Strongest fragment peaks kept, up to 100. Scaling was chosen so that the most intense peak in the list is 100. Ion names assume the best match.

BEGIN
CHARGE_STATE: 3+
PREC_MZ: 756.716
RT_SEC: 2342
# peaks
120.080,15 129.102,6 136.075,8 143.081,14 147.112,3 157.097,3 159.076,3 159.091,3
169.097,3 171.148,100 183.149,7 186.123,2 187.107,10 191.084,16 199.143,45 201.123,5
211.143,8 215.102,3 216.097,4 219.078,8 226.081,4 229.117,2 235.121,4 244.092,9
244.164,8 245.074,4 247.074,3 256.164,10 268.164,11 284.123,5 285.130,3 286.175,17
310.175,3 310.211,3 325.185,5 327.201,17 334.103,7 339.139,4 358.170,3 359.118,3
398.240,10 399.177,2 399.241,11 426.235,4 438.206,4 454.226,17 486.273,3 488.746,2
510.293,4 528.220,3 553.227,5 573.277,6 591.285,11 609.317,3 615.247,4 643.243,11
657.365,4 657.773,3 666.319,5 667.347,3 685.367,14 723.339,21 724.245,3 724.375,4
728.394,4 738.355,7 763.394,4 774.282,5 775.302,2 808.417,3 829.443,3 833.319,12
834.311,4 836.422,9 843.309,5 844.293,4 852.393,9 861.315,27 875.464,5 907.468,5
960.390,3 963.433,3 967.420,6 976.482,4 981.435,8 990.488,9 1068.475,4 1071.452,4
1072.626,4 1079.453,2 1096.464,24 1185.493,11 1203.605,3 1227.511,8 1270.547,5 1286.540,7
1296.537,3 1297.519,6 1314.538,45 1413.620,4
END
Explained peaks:
120.080: Imm-F
129.102: y1-H2O
136.075: Imm-Y
147.112: y1
310.175: y2
339.139: b3
438.206: b4
454.226: b9++
488.746: b10-H2O++
510.293: y4
553.227: b5
657.365: y5
666.319: b6
723.339: b7
728.394: y6
836.422: b8
875.464: y7
907.468: b9
976.482: b10-H2O
990.488: y8
1203.605: y10
Sequence: (carb)-GTHVDLGLASANVDFAFSLYK
Match confidence: likely, 70%

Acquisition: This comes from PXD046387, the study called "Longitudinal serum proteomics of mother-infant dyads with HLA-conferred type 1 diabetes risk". The sample analysed here came from Homo sapiens. Experimental condition: material: serum; clinical group: HLA-conferred type 1 diabetes risk; time: time of delivery. Digestion enzyme: trypsin. The measurements used Q Exactive HF as the mass spectrometer and HCD for fragmentation.